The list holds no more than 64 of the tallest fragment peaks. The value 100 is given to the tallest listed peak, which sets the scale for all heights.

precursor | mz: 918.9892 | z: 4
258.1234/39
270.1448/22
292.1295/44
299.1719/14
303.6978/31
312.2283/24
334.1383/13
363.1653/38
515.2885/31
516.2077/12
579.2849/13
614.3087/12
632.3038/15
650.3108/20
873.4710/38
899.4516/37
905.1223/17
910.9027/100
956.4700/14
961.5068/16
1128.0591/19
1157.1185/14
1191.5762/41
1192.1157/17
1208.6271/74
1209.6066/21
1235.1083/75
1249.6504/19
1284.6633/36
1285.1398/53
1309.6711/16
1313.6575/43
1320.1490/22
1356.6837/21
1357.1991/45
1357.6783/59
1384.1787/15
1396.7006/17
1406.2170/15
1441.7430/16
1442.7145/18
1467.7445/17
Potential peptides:
1) VIVSTYQAVSGAGQSAINETVREIKEVVNDGVDPK 60%
2) another sequence or form 40%
Precursor neutral mass: 3671.928 Da
Interpreted peaks:
- 515.29: y5
- 1441.74: y13
- 1284.66: y24^2
- 1356.68: y26^2
- 1406.22: y27^2
- 961.51: y28^3
- 312.23: b3
- 1357.20: b26-18^2
- 1357.68: b26-17^2
- 299.17: internal QAV
- 363.17: internal YQA

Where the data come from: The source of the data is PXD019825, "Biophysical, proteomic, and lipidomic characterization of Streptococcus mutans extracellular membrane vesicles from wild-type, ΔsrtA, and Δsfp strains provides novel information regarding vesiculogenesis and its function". Taxon: Streptococcus mutans serotype C. Protein digestion was performed with trypsin. Instrument of acquisition: Q Exactive HF.